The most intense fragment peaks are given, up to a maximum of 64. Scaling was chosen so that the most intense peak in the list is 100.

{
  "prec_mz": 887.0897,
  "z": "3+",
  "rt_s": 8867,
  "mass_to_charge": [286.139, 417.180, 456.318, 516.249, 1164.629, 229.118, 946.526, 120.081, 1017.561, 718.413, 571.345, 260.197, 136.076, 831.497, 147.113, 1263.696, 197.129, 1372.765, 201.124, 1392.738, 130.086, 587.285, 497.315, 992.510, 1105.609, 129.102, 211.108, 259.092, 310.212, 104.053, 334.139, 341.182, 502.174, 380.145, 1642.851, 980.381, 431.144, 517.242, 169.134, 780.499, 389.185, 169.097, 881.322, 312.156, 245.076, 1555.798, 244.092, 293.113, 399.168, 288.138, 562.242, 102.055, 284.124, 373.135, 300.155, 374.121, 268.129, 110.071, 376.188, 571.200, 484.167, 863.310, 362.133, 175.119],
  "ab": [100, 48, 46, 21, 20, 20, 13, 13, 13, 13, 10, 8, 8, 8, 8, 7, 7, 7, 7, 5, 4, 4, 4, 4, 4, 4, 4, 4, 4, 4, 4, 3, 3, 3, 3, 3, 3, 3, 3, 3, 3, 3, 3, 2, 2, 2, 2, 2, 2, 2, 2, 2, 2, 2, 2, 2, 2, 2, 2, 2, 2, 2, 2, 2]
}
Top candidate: [+27.9949]-TVGMVAGDEESYEVFADLFDPVIK
Chance of being right: 0.85
PTMs: formylation on the N-terminus; Molecular formula: C120H179N25O41S; Theoretical neutral mass: 2658.2411 Da; Error: +2.3 ppm; Bonds covered: 17 of 23; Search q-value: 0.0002; Protein match: Creatine kinase S-type, mitochondrial (Ckmt2, Q6P8J7); Location: 105-128
Ions assigned: 102.06 a_1; 104.05 imm(M); 120.08 imm(F); 129.10 y_1-H2O; 130.09 y_1-NH3; 136.08 imm(Y); 147.11 y_1; 169.13 internal PV-CO; 197.13 internal PV; 201.12 a_2; 211.11 b_2-H2O; 229.12 b_2; 244.09 internal AGD; 245.08 internal DE; 259.09 internal EE; 260.20 y_2; 268.13 b_3-H2O; 286.14 b_3; 288.14 internal VGM; 293.11 internal YE; 300.16 internal ADL; 310.21 internal PVI; 312.16 internal DPV; 334.14 internal FAD; 362.13 internal ESY-H2O; 373.14 internal AGDE; 374.12 internal DEE; 376.19 internal EVF; 380.15 internal ESY; 389.19 a_4; 399.17 b_4-H2O; 417.18 b_4; 431.14 internal GDEE; 456.32 y_4; 516.25 b_5; 571.35 y_5; 587.29 b_6; 718.41 y_6; 831.50 y_7; 946.53 y_8; 1017.56 y_9; 1164.63 y_10; 1263.70 y_11; 1392.74 y_12; 1555.80 y_13

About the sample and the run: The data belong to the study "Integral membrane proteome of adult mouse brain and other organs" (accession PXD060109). The sample analysed here came from Mus musculus. Recorded for this sample: genotype: wild type; material: skeletal muscle; extract: integral membrane fraction (carbonate-extracted); time: adult. Peptides were produced with trypsin as the protease.